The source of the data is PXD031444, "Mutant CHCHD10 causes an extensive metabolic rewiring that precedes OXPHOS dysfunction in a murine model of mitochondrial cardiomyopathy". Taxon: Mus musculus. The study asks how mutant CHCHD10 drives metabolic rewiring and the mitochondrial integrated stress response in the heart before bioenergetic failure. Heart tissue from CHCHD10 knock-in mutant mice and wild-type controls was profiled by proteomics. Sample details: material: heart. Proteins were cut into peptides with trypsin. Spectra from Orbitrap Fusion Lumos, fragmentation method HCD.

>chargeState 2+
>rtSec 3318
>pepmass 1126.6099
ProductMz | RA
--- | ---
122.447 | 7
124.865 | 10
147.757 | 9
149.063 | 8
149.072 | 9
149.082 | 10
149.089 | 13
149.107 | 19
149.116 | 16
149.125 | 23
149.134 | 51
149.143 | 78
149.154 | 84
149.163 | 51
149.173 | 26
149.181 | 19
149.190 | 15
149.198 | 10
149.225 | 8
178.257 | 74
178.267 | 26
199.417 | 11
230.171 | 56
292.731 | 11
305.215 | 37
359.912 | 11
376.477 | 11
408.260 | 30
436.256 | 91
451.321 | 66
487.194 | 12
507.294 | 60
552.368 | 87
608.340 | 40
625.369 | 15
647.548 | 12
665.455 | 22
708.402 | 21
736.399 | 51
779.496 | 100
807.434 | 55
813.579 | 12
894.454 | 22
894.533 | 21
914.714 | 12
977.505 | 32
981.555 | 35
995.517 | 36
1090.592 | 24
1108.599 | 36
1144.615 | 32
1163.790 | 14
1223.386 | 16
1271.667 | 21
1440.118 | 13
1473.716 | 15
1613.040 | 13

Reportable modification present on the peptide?
Yes, list a TMTpro tag on the N-terminus, deamidation on N11 and a TMTpro tag on K15.

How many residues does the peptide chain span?
Residues: 15.

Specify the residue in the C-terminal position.
K = lysine.

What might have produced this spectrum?
[TMTpro]-MATQASTLYSN[Deamidated]NITK[TMTpro] (almost certain)

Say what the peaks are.
305.22 is tag ion, 408.26 is a1, 436.26 is b1, 451.32 is y1, 507.29 is b2, 552.37 is y2, 608.34 is b3, 665.46 is y3, 708.40 is a4, 736.40 is b4, 779.50 is y4, 807.43 is b5, 977.51 is b7-H2O, 981.56 is y6, 995.52 is b7, 1090.59 is b8-H2O, 1108.60 is b8, 1144.62 is y7, 1271.67 is b9, 1473.72 is b11

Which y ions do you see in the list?
y1, y2, y3, y4, y6 and y7.